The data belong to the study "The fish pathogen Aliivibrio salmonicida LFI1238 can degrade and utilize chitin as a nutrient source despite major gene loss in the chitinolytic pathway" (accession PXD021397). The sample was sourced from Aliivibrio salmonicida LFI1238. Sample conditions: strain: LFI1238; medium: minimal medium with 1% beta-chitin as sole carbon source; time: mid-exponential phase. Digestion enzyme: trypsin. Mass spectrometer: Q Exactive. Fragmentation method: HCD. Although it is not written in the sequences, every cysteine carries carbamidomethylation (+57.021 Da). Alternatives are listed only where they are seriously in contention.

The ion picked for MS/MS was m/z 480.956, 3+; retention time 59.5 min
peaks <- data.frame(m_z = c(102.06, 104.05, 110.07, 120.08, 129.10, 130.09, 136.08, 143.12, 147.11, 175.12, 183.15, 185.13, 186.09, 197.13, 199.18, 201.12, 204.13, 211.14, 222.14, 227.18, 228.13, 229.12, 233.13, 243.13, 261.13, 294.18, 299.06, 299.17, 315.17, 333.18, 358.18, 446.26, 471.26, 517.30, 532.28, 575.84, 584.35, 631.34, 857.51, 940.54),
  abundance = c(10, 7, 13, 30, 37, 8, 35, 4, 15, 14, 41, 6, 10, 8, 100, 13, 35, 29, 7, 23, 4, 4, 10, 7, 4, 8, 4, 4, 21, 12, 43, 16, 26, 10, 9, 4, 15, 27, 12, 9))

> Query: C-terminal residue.
K, that is, lysine.

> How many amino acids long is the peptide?
It has 13 residues.

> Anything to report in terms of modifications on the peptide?
Yes: oxidation on M5.

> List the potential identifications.
LIPLM(+15.99)ILNALEGK
Probability: 99%
Close rivals: nothing close

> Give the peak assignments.
m/z 102.06: immonium E
m/z 104.05: immonium M
m/z 129.10: y1-H2O
m/z 130.09: y1-NH3
m/z 147.11: y1
m/z 183.15: internal-IP-CO
m/z 185.13: internal-AL
m/z 186.09: internal-NA
m/z 199.18: a2
m/z 204.13: y2
m/z 211.14: internal-IP
m/z 227.18: b2
m/z 228.13: internal-LN
m/z 233.13: internal-LM(+15.99)-CO
m/z 243.13: internal-LE
m/z 261.13: internal-LM(+15.99)
m/z 299.17: internal-LNA
m/z 315.17: y3-H2O
m/z 333.18: y3
m/z 358.18: internal-PLM(+15.99)
m/z 446.26: y4
m/z 471.26: internal-IPLM(+15.99)
m/z 517.30: y5
m/z 584.35: b5
m/z 631.34: y6
m/z 857.51: y8
m/z 940.54: y9-CH4SO